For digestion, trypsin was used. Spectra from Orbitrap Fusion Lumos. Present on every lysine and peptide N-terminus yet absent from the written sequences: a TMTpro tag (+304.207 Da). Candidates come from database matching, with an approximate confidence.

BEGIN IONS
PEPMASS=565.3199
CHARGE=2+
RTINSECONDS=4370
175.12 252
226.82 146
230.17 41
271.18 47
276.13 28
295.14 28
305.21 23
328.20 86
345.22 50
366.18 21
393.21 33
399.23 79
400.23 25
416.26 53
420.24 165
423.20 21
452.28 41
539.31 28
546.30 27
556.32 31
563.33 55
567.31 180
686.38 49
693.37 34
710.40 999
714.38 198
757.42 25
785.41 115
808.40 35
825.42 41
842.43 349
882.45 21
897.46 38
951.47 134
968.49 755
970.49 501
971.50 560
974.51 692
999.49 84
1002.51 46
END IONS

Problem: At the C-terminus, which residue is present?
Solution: Arginine [R].

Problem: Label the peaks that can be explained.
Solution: 175.12 y1, 345.22 y3, 416.26 y4, 563.33 y5, 710.40 y6, 420.24 b1, 567.31 b2, 714.38 b3, 785.41 b4, 842.43 b5, 271.18 y2-NH3, 328.20 y3-NH3, 399.23 y4-NH3, 546.30 y5-NH3, 693.37 y6-NH3, 539.31 a2, 686.38 a3, 757.42 a4, 556.32 parent-H2O++, 276.13 int. FAG, 295.14 int. FF, 366.18 int. FFA, 423.20 int. FFAG, 305.21 cleaved tag

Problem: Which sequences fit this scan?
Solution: DFFAGIR
Confidence in the match: 85%
Other possibilities: DFFAGLR [15%]
Leucine and isoleucine cannot be told apart here.

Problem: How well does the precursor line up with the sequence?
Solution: Calculated m/z: 565.3199; error: 0.0 ppm.

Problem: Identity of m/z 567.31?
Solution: m/z 567.31 is b2: the first 2 residues (DF), charge 1+.

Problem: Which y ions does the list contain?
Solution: y1, y3, y4, y5 and y6.